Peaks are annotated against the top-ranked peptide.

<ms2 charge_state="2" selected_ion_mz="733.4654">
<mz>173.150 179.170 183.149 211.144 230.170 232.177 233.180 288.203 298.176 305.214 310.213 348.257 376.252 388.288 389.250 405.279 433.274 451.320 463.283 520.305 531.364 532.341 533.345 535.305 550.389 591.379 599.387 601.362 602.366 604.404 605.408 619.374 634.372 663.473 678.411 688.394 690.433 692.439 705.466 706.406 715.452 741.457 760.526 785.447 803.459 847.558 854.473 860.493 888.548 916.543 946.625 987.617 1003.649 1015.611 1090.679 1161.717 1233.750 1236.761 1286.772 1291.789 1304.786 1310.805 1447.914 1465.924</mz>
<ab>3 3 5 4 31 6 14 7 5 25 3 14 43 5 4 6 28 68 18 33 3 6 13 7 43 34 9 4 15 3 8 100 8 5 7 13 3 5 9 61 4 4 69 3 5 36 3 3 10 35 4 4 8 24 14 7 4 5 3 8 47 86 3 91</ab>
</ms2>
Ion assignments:
* 183.149 = PI-CO internal
* 211.144 = PI internal
* 298.176 = SPI internal
* 305.214 = whole tag
* 310.213 = PIV internal
* 348.257 = a1
* 376.252 = b1
* 451.320 = y1
* 463.283 = b2
* 520.305 = b3
* 550.389 = y2
* 591.379 = a4
* 601.362 = b4-H2O
* 619.374 = b4
* 663.473 = y3
* 678.411 = a5
* 688.394 = b5-H2O
* 706.406 = b5
* 760.526 = y4
* 785.447 = b6-H2O
* 803.459 = b6
* 847.558 = y5
* 888.548 = a7
* 916.543 = b7
* 946.625 = y6
* 987.617 = a8
* 1003.649 = y7
* 1015.611 = b8
* 1090.679 = y8
* 1465.924 = p
Likeliest peptide: [TMTpro]-ASGVSPIVK[TMTpro]
Conf.: near certain, 99%
Monoisotopic mass: 1464.9161 Da
Mass error: +0.1 ppm
Matched intensity: 68%
Protein match: Basement membrane-specific heparan sulfate proteoglycan core protein (HSPG2, A0A9F5JAX4)
Residues: 2330-2338
Organism: Python bivittatus
Precursor neutral mass: 1464.916 Da
Residues the ladder does not order: none

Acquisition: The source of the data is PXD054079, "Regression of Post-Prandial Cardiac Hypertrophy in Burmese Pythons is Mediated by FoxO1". The sample originates from Python bivittatus. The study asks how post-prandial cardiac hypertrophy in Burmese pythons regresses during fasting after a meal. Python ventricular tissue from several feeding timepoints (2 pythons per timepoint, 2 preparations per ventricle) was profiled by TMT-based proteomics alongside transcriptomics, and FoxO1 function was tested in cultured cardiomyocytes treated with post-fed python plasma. Proteins were subjected to digestion with trypsin. Instrument: Q Exactive HF-X. Processing: isotope clusters collapsed and converted to charge 1; other peaks left as measured.